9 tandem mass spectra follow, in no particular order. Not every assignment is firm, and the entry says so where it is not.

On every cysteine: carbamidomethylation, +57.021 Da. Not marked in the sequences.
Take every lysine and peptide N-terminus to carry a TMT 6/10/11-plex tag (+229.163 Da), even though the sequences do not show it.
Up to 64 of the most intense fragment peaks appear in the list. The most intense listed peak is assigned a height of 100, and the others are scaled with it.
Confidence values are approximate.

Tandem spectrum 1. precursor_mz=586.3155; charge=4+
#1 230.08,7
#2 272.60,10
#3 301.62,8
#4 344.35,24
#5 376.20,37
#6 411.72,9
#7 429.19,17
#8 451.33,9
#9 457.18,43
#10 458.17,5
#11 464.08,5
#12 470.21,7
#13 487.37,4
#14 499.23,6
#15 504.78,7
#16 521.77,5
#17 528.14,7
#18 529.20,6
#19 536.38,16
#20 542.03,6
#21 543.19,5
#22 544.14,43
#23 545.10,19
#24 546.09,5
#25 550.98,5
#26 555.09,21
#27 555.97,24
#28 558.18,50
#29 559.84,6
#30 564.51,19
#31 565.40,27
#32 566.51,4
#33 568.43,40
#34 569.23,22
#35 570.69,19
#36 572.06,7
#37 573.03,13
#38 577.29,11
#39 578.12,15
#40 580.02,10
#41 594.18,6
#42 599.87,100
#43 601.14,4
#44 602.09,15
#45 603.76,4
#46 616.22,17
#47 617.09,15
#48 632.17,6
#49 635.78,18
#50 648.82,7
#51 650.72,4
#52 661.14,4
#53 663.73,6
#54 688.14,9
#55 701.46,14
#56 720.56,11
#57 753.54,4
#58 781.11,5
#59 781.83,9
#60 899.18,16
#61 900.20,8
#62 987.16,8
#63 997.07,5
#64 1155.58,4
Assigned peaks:
- 544.14: y5
- 570.69: y13 3+
- 545.10: y5 iso1
- 635.78: b9 2+
- 616.22: y9 2+
- 429.19: y4-H2O
- 536.38: y8 2+
- 899.18: b12 2+
- 701.46: y11 2+
- 720.56: b11 2+
- 272.60: y5 2+
- 451.33: y6 2+
- 781.83: y12 2+
- 632.17: b4
Top candidate: FPSAFCGICGLKPTGNR isolated at M+2 [firm]
Modifications: only the fixed ones
Calculated monoisotopic mass: 2339.2284 Da
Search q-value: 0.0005

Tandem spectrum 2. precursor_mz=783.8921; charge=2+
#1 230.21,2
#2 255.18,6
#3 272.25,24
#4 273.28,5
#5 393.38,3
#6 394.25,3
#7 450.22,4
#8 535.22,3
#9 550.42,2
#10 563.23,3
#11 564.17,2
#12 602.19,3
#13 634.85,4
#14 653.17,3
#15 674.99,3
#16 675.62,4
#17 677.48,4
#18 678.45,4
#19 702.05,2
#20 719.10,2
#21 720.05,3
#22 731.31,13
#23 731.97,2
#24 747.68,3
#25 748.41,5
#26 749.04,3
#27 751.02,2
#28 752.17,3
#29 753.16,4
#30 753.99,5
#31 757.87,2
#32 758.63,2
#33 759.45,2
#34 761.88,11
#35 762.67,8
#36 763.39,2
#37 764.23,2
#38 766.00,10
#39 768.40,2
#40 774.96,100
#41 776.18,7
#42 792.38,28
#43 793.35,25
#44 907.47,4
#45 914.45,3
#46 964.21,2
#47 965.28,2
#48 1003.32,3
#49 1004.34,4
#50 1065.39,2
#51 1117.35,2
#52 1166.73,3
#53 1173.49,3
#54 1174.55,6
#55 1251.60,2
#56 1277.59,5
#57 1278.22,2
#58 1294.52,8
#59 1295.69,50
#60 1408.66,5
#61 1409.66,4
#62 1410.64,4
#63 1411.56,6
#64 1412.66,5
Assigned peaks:
- 774.96: p-H2O 2+
- 1295.69: b10
- 792.38: b5
- 272.25: y2
- 1174.55: y11
- 255.18: y2-NH3
- 1277.59: b10-H2O
- 907.47: b6
- 450.22: b2
- 677.48: b4
- 393.38: b1
- 563.23: b3
- 1065.39: b8
Top candidate: YGINDN(+0.98)GTTEPR [good]
Modifications: deamidation on N6
Calculated monoisotopic mass: 1565.7525 Da
Precursor error: +11.0 ppm

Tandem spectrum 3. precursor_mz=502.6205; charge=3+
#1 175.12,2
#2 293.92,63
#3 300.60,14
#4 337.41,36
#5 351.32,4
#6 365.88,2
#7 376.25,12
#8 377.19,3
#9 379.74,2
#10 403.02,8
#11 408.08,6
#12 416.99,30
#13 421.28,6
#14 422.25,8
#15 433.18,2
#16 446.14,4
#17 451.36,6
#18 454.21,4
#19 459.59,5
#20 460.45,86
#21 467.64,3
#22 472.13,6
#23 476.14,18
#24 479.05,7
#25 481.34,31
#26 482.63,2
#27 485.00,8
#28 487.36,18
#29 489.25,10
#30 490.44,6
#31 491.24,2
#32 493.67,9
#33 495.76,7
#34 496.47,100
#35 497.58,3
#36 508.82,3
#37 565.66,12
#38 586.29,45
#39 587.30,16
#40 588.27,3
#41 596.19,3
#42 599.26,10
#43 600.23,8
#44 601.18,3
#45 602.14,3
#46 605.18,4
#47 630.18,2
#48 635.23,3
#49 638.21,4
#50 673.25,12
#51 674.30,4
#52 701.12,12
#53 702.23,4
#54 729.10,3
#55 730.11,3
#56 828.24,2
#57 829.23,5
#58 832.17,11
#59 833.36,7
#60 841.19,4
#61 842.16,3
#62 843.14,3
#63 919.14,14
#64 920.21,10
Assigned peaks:
- 496.47: p-H2O 3+
- 460.45: b7 2+
- 293.92: y3 2+
- 586.29: y3
- 337.41: y4 2+
- 416.99: b6 2+
- 587.30: y3 iso1
- 919.14: b7
- 565.66: b9 2+
- 673.25: y4
- 701.12: b5
- 376.25: y1
- 832.17: b6
- 920.21: b7 iso1
- 489.25: y2
- 833.36: b6 iso1
- 702.23: b5 iso1
- 674.30: y4 iso1
- 602.14: b4
- 377.19: y1 iso1
Top candidate: DGAEVMSPLK isolated at M+1 [firm]
Modifications: only the fixed ones
Calculated monoisotopic mass: 1503.8373 Da
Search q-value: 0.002

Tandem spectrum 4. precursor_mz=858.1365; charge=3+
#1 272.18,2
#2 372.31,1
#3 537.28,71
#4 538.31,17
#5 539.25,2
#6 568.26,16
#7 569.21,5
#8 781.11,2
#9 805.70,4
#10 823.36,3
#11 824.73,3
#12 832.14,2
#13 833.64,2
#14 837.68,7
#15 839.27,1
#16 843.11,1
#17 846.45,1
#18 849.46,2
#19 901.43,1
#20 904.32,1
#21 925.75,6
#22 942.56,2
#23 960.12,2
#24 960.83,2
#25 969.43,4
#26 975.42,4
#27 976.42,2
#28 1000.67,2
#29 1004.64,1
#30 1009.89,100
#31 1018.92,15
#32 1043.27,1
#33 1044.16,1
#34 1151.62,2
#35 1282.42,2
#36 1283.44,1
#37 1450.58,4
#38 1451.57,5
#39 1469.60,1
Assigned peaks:
- 1009.89: b19-H2O 2+
- 537.28: y5
- 538.31: y5 iso1
- 568.26: b4
- 1018.92: b19 2+
- 569.21: b4 iso1
- 975.42: b9
- 969.43: b18 2+
- 824.73: b15 2+
- 272.18: y2
- 960.12: b18-H2O 2+
- 833.64: b7
- 976.42: b9 iso1
Top candidate: AAPVPPAAAPLLDFSSDSVPPAPR [good]
Modifications: only the fixed ones
Calculated monoisotopic mass: 2571.3900 Da
Precursor error: -0.9 ppm
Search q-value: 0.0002

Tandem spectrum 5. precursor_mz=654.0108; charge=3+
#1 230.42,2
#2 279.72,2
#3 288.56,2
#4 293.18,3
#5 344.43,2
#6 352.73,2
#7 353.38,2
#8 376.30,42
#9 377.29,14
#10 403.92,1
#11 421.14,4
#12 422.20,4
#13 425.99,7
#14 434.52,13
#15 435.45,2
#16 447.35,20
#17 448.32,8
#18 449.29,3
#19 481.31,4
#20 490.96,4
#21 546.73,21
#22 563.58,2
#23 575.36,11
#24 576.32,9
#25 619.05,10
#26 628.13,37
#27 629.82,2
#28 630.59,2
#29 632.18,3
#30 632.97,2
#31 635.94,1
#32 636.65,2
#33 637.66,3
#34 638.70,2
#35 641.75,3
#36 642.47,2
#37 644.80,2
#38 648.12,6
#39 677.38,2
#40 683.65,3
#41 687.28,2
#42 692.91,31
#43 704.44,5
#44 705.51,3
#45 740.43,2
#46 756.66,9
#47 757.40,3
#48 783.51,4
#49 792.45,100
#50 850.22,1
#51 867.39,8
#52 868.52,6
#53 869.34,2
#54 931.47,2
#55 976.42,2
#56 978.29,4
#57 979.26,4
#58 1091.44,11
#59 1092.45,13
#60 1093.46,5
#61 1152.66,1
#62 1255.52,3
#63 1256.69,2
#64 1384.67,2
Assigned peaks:
- 376.30: y1
- 628.13: b10 2+
- 546.73: b9 2+
- 447.35: y2
- 377.29: y1 iso1
- 434.52: y5 2+
- 575.36: y3
- 1091.44: b9
- 619.05: b10-H2O 2+
- 756.66: b12 2+
- 448.32: y2 iso1
- 867.39: y5
- 704.44: y4
- 490.96: y6 2+
Top candidate: SIDSSDSGIYEQAK isolated at M+2 [firm]
Modifications: only the fixed ones
Calculated monoisotopic mass: 1957.0046 Da
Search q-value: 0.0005

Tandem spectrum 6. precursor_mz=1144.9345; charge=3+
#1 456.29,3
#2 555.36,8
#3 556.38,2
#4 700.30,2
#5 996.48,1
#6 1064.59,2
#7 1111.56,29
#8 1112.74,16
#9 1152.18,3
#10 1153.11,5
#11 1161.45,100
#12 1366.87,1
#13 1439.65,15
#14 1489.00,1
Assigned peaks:
- 1161.45: y18 2+
- 1111.56: b8
- 1439.65: y23 2+
- 555.36: b3
- 1152.18: y18-H2O 2+
- 456.29: b2
- 556.38: b3 iso1
- 700.30: y6
- 996.48: b7
Top candidate: LLVPCALDPPNTNCYVCASKPEVTVR isolated at M+1 [tentative]

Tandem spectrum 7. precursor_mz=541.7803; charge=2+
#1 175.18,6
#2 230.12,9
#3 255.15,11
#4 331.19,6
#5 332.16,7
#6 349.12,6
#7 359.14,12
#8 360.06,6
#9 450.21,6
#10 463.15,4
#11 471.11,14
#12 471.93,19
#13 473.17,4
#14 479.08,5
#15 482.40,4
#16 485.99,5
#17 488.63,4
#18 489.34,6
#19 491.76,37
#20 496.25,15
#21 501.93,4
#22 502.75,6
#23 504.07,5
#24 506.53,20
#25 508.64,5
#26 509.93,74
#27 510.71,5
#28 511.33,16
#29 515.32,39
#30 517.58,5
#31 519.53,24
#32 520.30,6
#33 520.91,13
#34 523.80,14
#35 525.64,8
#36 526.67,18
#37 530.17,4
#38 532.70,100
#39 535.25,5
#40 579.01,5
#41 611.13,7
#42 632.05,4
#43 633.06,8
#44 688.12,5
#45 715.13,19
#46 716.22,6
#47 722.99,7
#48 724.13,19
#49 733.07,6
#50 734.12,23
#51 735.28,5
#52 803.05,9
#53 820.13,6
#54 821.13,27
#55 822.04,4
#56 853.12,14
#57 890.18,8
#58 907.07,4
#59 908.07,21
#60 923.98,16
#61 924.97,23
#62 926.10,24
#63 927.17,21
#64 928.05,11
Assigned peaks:
- 532.70: p-H2O 2+
- 359.14: b1
- 332.16: y3-NH3
- 349.12: y3
- 175.18: y1
- 450.21: y4
Top candidate: ELCTSSR isolated at M+1 [fair]

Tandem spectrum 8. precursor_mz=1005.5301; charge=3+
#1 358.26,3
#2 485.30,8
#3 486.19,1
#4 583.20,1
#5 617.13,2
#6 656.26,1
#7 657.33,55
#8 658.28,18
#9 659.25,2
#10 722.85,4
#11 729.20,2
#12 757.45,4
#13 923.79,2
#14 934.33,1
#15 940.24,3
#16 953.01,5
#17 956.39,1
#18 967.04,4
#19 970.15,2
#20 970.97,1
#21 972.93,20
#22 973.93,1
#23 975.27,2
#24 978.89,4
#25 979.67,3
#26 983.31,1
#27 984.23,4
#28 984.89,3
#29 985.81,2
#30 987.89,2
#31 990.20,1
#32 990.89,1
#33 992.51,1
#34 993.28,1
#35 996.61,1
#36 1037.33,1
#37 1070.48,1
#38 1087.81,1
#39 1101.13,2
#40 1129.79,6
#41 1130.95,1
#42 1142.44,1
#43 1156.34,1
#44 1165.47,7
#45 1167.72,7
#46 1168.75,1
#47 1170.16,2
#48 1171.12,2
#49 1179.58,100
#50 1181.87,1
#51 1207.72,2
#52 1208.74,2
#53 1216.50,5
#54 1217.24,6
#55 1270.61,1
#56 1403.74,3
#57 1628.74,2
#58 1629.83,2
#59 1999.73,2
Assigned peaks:
- 1179.58: b22 2+
- 657.33: y4
- 972.93: y17 2+
- 658.28: y4 iso1
- 1129.79: b21 2+
- 1101.13: b20 2+
- 1628.74: b15
- 1629.83: b15 iso1
Top candidate: QPSAESGLAAETSAVSQDLEGVPPSK isolated at M+1 [tentative]

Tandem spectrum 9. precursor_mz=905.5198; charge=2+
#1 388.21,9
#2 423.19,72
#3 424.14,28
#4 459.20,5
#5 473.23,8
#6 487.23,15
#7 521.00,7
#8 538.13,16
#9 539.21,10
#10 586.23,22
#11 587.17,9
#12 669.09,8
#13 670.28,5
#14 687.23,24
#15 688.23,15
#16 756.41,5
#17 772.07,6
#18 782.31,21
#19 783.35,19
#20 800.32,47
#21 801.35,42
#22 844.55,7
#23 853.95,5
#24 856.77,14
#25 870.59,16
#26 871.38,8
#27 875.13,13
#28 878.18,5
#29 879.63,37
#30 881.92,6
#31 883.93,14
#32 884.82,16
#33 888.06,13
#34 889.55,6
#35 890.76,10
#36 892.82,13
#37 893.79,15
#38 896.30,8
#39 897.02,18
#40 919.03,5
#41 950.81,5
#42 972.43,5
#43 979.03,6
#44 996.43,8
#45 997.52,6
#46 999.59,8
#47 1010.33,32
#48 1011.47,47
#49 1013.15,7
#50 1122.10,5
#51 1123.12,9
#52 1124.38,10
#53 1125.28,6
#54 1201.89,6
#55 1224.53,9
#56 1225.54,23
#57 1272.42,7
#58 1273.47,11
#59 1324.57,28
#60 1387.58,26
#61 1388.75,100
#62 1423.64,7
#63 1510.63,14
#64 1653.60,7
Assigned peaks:
- 423.19: y3
- 800.32: b6
- 1010.33: y8
- 424.14: y3 iso1
- 1387.58: b11
- 687.23: b5
- 586.23: b4
- 782.31: b6-H2O
- 538.13: y4
- 487.23: b3
- 587.17: b4 iso1
- 388.21: b2
- 1224.53: y10
- 996.43: b8
- 669.09: b5-H2O
- 1272.42: b10
- 521.00: y4-NH3
- 997.52: b8 iso1
- 459.20: a3
Top candidate: ASVVTLPVYLN(+0.98)FTR [firm]
Modifications: deamidation on N11
Calculated monoisotopic mass: 1809.0239 Da
Precursor error: +0.6 ppm
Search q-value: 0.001

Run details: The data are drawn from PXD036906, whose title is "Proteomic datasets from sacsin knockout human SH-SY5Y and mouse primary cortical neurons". Taxonomy: Mus musculus. Protein cleavage by trypsin. Fragmentation used: CID. Expect fragment mass errors of up to 0.5 m/z.